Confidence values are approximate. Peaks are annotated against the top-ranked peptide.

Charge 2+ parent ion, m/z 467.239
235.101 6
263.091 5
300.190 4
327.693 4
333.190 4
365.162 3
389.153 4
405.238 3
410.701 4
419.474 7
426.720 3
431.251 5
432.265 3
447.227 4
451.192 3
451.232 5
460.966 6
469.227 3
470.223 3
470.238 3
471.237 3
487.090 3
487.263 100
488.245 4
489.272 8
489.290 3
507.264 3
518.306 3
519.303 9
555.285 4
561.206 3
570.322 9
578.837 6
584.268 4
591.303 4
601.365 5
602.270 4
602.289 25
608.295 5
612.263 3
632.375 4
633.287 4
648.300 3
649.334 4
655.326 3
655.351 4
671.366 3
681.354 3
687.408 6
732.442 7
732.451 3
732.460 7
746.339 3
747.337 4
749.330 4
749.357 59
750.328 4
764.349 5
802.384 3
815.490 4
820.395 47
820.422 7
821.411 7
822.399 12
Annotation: 487.263: y4, 602.289: y5 +D, 749.357: y6 +F, 820.395: y7 +A, 410.701: y7^2+, 447.227: b4, 470.238: y4-17, 802.384: y7-18
Putative peptide: IAFDPSQR 95%
Modifications: none
Formula: C41H64N12O13
Theoretical neutral mass: 932.4716 Da
Backbone bonds with an ion: 4 of 7
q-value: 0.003
From protein: Tetratricopeptide repeat protein (NEF87_003838, A0ABY6HW32)
Protein positions: 917-924
Neutral mass: 932.463 Da
Residues the ladder does not order: P5-R8

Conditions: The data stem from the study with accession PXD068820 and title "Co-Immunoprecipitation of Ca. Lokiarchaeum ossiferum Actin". The sample was prepared from Candidatus Lokiarchaeum ossiferum. The sample: material: formaldehyde-crosslinked cell lysate; treatment: anti-Lokiactin antibody pull-down; extract: immunoprecipitation, on-bead digest. Digestion of the proteins employed trypsin. MS/MS acquired on timsTOF HT.